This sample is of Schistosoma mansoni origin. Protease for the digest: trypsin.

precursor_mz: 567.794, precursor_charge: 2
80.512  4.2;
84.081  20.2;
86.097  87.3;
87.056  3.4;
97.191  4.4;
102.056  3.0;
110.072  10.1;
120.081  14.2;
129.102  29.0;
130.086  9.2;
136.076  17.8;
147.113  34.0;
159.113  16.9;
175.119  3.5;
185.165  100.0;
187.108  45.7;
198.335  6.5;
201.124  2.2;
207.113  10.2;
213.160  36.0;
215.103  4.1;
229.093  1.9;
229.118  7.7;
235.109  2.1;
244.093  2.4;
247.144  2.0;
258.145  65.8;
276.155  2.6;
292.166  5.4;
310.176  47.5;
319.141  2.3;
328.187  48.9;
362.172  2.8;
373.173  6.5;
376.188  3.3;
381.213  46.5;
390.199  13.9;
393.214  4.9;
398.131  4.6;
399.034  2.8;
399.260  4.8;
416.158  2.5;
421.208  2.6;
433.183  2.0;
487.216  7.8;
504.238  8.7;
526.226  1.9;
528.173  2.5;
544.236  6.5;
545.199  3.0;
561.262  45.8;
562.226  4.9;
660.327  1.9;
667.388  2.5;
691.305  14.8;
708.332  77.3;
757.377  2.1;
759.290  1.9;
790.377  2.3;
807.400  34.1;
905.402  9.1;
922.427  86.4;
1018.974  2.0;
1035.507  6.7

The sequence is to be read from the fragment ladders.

The neutral mass of the precursor (m/z 567.794, 2+) is 1133.573 Da.

y series (read from the C-terminus; start 19.018, water plus a proton):
y1 147.113: +128.095 = K
y2 276.155: +129.042 = E
y3 390.199: +114.044 = N
y4 504.238: +114.039 = N
y5 561.262: +57.024 = G
y6 708.332: +147.070 = F
y7 807.400: +99.068 = V
y8 922.427: +115.027 = D
y9 1035.507: +113.080 = L/I
Interval from the last y ion to the full peptide (MH+): 99.07 = V

b series, N-terminal end first, starting from the mass of a proton (1.007):
b2 213.160: +212.153 = maybe L/I + V; order not shown
b3 328.187: +115.027 = D

Spectrum assigned to VLDVFGNNEK (calc. 1133.572 Da). Caveat: nothing in these steps tells L from I.

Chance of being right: 0.99
Identified fragments:
| m/z | ion |
|---|---|
| 185.17 | a2 |
| 86.10 | Imm-L/I |
| 922.43 | y8 |
| 708.33 | y6 |
| 258.15 | y2-H2O |
| 328.19 | b3 |
| 310.18 | b3-H2O |
| 561.26 | y5 |
| 187.11 | internal-DV-CO |
| 213.16 | b2 |
| 807.40 | y7 |
| 147.11 | y1 |
| 129.10 | y1-H2O |
| 84.08 | Imm-K-NH3 |
| 691.31 | y6-NH3 |
| 120.08 | Imm-F |
| 390.20 | y3 |
| 130.09 | y1-NH3 |
| 905.40 | y8-NH3 |
| 504.24 | y4 |
| 487.22 | y4-NH3 |
| 229.12 | internal-LD |
| 1035.51 | y9 |
| 544.24 | y5-NH3 |
| 373.17 | y3-NH3 |
| 215.10 | internal-DV |
| 87.06 | Imm-N |
| 102.06 | Imm-E |
| 362.17 | internal-DVF |
| 276.16 | y2 |
| 244.09 | internal-NE |
| 790.38 | y7-NH3 |
| 319.14 | internal-FGN |
| 201.12 | internal-LD-CO |
| 433.18 | internal-FGNN |
| 247.14 | internal-VF |
| 229.09 | internal-NN |